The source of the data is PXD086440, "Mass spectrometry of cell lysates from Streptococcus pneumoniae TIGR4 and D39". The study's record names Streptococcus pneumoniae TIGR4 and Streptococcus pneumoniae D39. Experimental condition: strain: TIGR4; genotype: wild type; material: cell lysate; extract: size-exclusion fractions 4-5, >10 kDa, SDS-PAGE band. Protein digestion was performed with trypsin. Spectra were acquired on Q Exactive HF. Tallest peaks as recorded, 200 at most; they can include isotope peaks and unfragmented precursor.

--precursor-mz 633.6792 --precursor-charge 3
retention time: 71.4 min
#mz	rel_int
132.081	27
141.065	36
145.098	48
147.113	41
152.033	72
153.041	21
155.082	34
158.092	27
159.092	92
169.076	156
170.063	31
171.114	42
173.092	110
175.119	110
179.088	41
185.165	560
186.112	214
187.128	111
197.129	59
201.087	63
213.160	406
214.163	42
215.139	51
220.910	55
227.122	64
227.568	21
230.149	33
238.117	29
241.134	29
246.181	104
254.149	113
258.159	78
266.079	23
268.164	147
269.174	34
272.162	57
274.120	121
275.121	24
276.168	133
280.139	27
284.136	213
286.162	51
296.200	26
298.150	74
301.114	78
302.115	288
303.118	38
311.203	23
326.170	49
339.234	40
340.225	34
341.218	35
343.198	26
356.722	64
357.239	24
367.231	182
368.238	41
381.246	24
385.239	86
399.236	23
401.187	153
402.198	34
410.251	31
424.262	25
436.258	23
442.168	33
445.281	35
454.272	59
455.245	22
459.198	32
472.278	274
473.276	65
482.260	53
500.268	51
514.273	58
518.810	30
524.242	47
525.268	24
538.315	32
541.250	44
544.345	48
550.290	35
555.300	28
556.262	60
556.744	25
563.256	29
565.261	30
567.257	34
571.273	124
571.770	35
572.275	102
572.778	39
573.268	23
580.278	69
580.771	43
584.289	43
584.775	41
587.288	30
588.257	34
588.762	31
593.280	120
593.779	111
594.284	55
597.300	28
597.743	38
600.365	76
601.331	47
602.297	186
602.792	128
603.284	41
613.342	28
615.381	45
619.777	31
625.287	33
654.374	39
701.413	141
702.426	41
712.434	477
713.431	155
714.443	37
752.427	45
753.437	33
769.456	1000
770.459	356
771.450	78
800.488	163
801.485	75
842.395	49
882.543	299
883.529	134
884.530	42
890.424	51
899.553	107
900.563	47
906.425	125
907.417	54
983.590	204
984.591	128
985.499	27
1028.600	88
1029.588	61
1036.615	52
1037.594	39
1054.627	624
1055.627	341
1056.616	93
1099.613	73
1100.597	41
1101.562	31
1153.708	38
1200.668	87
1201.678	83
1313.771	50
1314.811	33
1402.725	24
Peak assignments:
m/z 147.113: y1
m/z 158.092: a2
m/z 159.092: immonium W
m/z 246.181: y2
m/z 301.114: b3
m/z 454.272: y4-18
m/z 455.245: y4-17
m/z 472.278: y4
m/z 600.365: y5
m/z 701.413: y6
m/z 800.488: y7
m/z 801.485: y7 13C
m/z 882.543: y8-17
m/z 899.553: y8
m/z 900.563: y8 13C
m/z 1028.600: y9
m/z 1200.668: y11
m/z 1201.678: y11 13C
m/z 1313.771: y12
Sequence: GQDWVITAEVVTKPEVK, high
PTMs: none
Share of listed intensity explained: 14%
Cleavages seen: 11 of 16